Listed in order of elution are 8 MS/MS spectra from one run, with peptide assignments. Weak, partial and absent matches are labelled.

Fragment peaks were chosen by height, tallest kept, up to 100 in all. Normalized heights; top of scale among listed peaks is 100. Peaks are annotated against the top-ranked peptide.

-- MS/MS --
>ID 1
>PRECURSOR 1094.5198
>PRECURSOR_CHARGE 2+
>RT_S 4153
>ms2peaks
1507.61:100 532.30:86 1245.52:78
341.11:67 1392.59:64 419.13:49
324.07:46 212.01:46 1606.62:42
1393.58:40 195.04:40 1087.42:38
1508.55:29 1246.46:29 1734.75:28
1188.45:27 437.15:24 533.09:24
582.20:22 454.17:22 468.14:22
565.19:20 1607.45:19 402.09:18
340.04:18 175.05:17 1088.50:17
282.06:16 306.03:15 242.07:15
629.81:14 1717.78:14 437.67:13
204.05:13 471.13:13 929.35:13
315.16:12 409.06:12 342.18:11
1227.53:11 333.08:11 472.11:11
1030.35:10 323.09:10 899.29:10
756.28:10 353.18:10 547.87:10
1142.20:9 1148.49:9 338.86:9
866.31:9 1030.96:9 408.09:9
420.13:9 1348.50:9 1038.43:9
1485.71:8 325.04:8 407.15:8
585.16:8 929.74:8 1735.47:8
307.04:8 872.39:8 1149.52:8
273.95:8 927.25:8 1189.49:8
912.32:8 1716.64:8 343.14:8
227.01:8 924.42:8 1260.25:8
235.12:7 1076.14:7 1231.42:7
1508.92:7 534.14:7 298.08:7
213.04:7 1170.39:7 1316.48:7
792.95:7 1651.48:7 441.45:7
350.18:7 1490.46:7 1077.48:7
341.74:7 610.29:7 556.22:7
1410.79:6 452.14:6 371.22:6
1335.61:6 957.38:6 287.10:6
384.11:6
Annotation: y1 +R = 175.05, y3 +PF = 419.13, y4 +I = 532.30, y8 = 872.39, y9 +G = 929.35, y10 +T = 1030.35, y11 +G = 1087.42, y12 +T = 1188.45, y13 +G = 1245.52, y14 +F = 1392.59, y15 +D = 1507.61, y16 +V = 1606.62, y17 +Q = 1734.75, y18++ +L = 924.42, b2 +NP = 212.01, b3 +E = 341.11, b4 +L = 454.17, b5 +Q = 582.20, b13 = 1316.48, y3-NH3 = 402.09, y9-NH3 = 912.32, y12-H2O = 1170.39, y13-H2O = 1227.53, y17-H2O = 1716.64, y17-NH3 = 1717.78, b2-NH3 = 195.04, b3-H2O = 323.09, b3-NH3 = 324.07, b4-NH3 = 437.15, b5-NH3 = 565.19, y3 isotope = 420.13, y11 isotope = 1088.50, y12 isotope = 1189.49, y13 isotope = 1246.46, y14 isotope = 1393.58, y15 isotope = 1508.55, y16 isotope = 1607.45
Match: NPELQVDFGTGTGEGGD(-18.01)IPFR - 0.85
Modified residues: dehydration on D17; Chemical formula: C96H142N26O33; Explained intensity: 65%; Bonds covered: 15 of 20

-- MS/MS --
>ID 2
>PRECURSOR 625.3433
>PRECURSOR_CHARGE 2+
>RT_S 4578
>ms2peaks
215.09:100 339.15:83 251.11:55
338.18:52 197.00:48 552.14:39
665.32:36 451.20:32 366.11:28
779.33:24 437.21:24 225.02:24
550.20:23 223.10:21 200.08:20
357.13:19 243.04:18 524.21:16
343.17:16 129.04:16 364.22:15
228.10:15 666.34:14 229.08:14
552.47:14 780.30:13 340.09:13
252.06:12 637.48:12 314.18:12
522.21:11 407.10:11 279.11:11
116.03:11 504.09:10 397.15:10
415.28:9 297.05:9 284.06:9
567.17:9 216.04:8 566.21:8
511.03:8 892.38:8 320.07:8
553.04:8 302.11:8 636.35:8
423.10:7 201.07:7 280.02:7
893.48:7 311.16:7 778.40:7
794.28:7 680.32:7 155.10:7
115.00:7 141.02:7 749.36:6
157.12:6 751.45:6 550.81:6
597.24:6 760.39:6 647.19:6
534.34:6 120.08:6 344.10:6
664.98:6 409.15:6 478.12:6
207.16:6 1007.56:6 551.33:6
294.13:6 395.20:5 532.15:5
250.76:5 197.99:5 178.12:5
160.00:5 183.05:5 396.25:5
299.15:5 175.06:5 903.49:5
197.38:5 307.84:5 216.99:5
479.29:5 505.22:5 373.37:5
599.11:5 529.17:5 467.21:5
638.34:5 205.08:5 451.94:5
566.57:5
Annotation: y1 +P = 116.03, y2 +L = 229.08, y3 +H = 366.11, y5 +SI = 566.21, y6 +V = 665.32, y9 +NLD = 1007.56, b2 +EL = 243.04, b3 +N = 357.13, b2-H2O = 225.02, b3-H2O = 339.15, b5-H2O = 567.17, a2 = 215.09, y6 isotope = 666.34
Match: ELNLDVSIHLP - 0.99
Modified residues: none; Chemical formula: C56H92N14O18; Explained intensity: 29%; Bonds covered: 7 of 10

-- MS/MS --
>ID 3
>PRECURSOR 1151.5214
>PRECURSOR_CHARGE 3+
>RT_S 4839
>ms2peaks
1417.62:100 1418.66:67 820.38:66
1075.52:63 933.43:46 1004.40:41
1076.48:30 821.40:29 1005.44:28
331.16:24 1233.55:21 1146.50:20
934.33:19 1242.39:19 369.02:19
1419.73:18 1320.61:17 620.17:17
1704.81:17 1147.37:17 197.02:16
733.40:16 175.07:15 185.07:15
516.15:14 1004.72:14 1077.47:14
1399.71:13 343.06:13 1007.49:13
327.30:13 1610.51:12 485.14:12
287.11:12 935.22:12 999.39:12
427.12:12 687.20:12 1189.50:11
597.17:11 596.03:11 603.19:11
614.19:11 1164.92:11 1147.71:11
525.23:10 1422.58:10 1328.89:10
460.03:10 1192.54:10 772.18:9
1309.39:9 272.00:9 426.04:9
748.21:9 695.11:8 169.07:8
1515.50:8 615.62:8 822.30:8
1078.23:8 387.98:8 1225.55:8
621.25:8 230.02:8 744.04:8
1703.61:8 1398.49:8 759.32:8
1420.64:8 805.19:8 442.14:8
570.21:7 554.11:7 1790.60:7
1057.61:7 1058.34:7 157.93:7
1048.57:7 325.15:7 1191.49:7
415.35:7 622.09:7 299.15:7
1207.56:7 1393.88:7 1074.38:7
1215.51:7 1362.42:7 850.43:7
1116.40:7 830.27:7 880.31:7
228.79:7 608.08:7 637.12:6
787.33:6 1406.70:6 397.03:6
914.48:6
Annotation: y1 +R = 175.07, y3 +GV = 331.16, y5 +C(+57.02)E = 620.17, y6 +L = 733.40, y7 +S = 820.38, y8 +L = 933.43, y9 +A = 1004.40, y10 +A = 1075.52, y11 +A = 1146.50, y12 +S = 1233.55, y13 +S = 1320.61, y14 +P = 1417.62, y17 +NGD = 1703.61, y29+++ = 1004.72, b3 +(+43.01)-SDP = 343.06, b4 +V = 442.14, b6 +GD = 614.19, b11 = 1242.39, b23++ = 1189.50, y5-NH3 = 603.19, y12-H2O = 1215.51, y14-H2O = 1399.71, b3-H2O = 325.15, y5 isotope = 621.25, y7 isotope = 821.40, y8 isotope = 934.33, y10 isotope = 1076.48, y11 isotope = 1147.37, y14 isotope = 1418.66
Match: (+43.01)-SDPVGDLAHC(+57.02)FYSGTVNGDPSSAAALSLC(+57.02)EGVR - 0.45

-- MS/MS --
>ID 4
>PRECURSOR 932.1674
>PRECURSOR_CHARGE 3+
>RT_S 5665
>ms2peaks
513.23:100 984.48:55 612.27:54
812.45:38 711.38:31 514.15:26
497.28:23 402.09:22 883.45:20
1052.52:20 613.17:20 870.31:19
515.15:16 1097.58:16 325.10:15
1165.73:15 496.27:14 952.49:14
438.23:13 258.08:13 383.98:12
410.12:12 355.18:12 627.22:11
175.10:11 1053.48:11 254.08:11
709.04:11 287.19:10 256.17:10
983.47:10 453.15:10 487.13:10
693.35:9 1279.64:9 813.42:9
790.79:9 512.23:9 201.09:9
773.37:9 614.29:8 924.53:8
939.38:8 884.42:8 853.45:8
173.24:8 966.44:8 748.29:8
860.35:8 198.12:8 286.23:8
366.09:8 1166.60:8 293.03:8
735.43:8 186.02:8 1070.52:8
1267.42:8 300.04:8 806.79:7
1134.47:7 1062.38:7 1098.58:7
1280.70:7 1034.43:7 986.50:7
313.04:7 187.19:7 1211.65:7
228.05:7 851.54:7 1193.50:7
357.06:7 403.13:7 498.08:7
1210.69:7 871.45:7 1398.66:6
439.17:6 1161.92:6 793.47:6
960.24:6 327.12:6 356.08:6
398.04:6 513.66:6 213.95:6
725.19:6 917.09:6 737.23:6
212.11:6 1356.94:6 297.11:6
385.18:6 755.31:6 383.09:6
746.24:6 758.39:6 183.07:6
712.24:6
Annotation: y1 +R = 175.10, y5 = 513.23, y7 +VV = 711.38, y8 +T = 812.45, y9 +A = 883.45, y10 +T = 984.48, y11 +L = 1097.58, y12 +L = 1210.69, b4 = 287.19, b5 +D = 402.09, b6++ +I = 258.08, b8 +PI = 725.19, b10 +NI = 952.49, y5-NH3 = 496.27, y10-H2O = 966.44, y13-H2O = 1279.64, b3-H2O = 198.12, b6-H2O = 497.28, y6 or b7 = 612.27, b5 isotope = 403.13, y7 isotope = 712.24, y8 isotope = 813.42, y9 isotope = 884.42, y11 isotope = 1098.58
Match: GSAADIPINISETDLSLLTATVVPPSGR - 0.99
Modified residues: none; Chemical formula: C121H204N32O43; Explained intensity: 43%; Bonds covered: 13 of 27

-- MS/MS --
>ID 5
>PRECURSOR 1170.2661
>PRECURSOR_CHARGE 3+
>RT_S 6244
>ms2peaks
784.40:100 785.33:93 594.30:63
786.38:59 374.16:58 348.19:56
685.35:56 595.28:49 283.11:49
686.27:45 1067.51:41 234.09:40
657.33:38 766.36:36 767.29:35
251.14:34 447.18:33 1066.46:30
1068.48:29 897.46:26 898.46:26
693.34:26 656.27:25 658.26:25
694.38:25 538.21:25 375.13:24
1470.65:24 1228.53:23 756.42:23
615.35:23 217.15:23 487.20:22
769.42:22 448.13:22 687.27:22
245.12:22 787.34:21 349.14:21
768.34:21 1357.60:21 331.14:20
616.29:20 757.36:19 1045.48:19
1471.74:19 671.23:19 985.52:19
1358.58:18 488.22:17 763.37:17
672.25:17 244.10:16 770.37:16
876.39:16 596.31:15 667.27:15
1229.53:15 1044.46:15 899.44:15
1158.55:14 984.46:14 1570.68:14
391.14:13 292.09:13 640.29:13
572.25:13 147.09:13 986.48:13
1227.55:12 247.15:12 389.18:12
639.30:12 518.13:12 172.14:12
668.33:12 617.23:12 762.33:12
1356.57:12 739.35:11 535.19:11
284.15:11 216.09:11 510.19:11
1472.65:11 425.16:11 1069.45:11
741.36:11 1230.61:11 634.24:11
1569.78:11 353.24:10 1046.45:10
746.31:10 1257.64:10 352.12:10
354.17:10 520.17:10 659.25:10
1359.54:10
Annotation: y1 +K = 147.09, y2 +S = 234.09, y3 +N = 348.19, y4 +V = 447.18, y5 +F = 594.30, y6 +V = 693.34, y8 +YQ = 984.46, y10 +NE = 1227.55, y11 +E = 1356.57, b2 +LH = 251.14, b3 +T = 352.12, b5 +DA = 538.21, b6 +F = 685.35, b7 +V = 784.40, b10 +PGQ = 1066.46, y2-H2O = 216.09, y3-NH3 = 331.14, b6-H2O = 667.27, b7-H2O = 766.36, a6 = 657.33, a7 = 756.42
Match: LHTDAFVPGQPFELQFLVLENEYQVFVNSK - 0.99
Modified residues: none; Chemical formula: C165H242N38O47; Explained intensity: 30%; Bonds covered: 15 of 29

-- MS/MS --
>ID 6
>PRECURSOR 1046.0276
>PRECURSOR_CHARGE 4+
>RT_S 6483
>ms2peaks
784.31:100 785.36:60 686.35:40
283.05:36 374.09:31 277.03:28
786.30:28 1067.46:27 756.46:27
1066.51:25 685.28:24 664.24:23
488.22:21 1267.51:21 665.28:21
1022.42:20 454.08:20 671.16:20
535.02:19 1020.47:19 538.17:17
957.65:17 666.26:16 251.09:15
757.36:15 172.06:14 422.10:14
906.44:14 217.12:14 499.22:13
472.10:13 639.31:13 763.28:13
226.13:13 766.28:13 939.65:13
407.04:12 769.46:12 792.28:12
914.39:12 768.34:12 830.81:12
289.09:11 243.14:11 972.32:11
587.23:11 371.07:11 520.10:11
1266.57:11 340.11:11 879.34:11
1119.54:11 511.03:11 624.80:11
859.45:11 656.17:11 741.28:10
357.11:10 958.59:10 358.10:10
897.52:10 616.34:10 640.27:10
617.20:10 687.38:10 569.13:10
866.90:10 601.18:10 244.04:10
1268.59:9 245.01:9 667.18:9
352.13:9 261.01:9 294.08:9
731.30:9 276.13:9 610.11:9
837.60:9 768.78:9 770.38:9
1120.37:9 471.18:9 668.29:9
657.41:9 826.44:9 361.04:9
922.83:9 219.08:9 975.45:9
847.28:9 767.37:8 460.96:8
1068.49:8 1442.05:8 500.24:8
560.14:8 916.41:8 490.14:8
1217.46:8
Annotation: y2 +QF = 294.08, y3 +C(+57.02) = 454.08, y5 +PI = 664.24, y6 +K = 792.28, y7 +N = 906.44, y8 +N = 1020.47, y9 +V = 1119.54, y10 +F = 1266.57, b2 +LH = 251.09, b3 +T = 352.13, b5 +DA = 538.17, b6 +F = 685.28, b7 +V = 784.31, b10 +PGQ = 1066.51, b16++ = 914.39, y2-NH3 = 277.03, b7-H2O = 766.28, b7 isotope = 785.36, y9 isotope = 1120.37
Match: LHTDAFVPGQPFELQFLVLENEYQVFVNNKPIC(+57.02)QF - 0.90
Modified residues: carbamidomethylation on C33; Chemical formula: C196H286N46O54S; Explained intensity: 29%; Bonds covered: 15 of 34

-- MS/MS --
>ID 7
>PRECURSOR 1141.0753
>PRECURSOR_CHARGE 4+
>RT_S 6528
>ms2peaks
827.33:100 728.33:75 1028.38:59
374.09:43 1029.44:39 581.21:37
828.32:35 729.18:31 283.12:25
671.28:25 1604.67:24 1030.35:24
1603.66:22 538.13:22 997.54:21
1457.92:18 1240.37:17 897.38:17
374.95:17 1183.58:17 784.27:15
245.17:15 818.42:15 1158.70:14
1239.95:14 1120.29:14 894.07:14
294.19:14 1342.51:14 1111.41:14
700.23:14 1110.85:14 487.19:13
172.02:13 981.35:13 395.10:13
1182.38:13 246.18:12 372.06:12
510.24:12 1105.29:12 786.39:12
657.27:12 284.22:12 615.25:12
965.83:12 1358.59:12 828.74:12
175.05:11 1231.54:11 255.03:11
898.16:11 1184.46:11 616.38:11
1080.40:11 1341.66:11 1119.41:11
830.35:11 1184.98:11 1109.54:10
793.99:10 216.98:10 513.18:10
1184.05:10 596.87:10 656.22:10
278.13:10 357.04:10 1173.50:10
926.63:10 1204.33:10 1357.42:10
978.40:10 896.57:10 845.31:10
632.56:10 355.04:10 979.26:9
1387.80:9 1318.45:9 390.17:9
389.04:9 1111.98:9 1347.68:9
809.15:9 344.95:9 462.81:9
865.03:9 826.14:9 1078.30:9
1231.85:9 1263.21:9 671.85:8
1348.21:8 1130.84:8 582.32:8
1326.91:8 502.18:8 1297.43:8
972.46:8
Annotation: y1 +R = 175.05, y6 = 818.42, y8 +PI = 1028.38, y13 = 1603.66, y19++ = 1183.58, y20++ +L = 1240.37, y26++ = 1604.67, b3 +(+43.01)-LHT = 395.10, b4 +D = 510.24, b5 +A = 581.21, b6 +F = 728.33, b7 +V = 827.33, b8++ +P = 462.81, b9 +G = 981.35, b10 +Q = 1109.54, y4-NH3 = 513.18, b2 or y2-H2O = 294.19, b5 isotope = 582.32, b6 isotope = 729.18, b7 isotope = 828.32, y8 isotope = 1029.44
Match: (+43.01)-LHTDAFVPGQPFELQFLVLENEYQVFVNSKPIC(+57.02)QFAHR - 0.85
Modified residues: carbamylation on the N-terminus and carbamidomethylation on C33; Chemical formula: C211H310N54O58S; Explained intensity: 37%; Bonds covered: 15 of 37

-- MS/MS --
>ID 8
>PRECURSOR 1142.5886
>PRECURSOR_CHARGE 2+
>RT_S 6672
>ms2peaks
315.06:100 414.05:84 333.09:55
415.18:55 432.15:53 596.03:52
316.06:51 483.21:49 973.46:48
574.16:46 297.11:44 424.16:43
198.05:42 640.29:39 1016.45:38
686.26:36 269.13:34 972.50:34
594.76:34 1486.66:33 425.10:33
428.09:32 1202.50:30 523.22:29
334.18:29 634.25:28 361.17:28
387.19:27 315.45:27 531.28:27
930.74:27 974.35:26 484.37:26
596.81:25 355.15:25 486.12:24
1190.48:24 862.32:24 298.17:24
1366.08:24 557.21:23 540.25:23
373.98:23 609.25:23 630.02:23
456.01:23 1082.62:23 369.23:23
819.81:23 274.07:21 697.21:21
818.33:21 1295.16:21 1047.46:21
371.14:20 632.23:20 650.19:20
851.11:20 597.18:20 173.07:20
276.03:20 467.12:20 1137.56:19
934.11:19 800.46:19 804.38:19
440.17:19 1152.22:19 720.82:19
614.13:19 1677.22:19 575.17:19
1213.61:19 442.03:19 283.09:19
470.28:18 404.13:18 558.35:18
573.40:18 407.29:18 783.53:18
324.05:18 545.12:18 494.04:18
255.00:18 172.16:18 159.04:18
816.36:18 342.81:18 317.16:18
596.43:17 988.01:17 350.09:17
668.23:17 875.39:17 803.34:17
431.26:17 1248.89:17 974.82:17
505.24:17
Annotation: y2 +WK = 333.09, y3 +V = 432.15, y4 +V = 531.28, y5 +T = 632.23, y7 +SV = 818.33, y8 +G = 875.39, y9 +P = 972.50, b3 +(+43.01)-ATV = 315.06, b4 +V = 414.05, b5 +C(+57.02) = 574.16, b2-H2O = 198.05, b3-H2O = 297.11, b7 or y7-H2O = 800.46, W immonium = 159.04, b5 isotope = 575.17
Match: (+43.01)-ATVVC(+57.02)LISDFYPGSVTVVWK - 0.90
Modified residues: carbamylation on the N-terminus and carbamidomethylation on C5; Chemical formula: C106H162N24O30S; Explained intensity: 22%; Bonds covered: 10 of 19

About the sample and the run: The peptides come from proteins digested with trypsin. These are HCD spectra. Fragment tolerance: 0.5 m/z.